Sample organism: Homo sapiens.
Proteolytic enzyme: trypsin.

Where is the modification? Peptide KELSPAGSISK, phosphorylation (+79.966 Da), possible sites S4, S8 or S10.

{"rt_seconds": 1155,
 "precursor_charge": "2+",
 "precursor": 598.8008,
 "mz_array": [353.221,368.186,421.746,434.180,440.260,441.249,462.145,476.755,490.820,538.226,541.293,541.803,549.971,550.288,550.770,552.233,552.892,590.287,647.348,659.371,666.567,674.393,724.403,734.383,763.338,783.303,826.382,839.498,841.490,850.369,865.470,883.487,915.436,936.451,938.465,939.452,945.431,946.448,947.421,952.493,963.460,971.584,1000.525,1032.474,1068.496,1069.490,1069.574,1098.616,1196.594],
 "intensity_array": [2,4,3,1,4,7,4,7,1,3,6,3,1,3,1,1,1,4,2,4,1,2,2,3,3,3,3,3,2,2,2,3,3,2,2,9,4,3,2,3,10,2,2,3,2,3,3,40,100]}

The modification lies on S4, hence KELS[Phospho]PAGSISK. The site that agrees with b4+ at 538.226, y7+ at 659.371 and b7+ at 763.338 is S4 and not S8. b4+ at 538.226, y7+ at 659.371 and b9+ at 963.460 can be explained by S4 but not by S10.

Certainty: near certain
Fragment annotation:
- y7+, 659.37
- y9+, 939.45
- y10+, 1068.50
- b4+, 538.23
- b7+, 763.34
- b8+, 850.37
- b9+, 963.46
- b3-H2O+, 353.22
- b9-H3PO4+, 865.47
- b10-H2O+, 1032.47
- b10-H3PO4++, 476.76
- precursor-NH3++, 590.29
- precursor+, 1196.59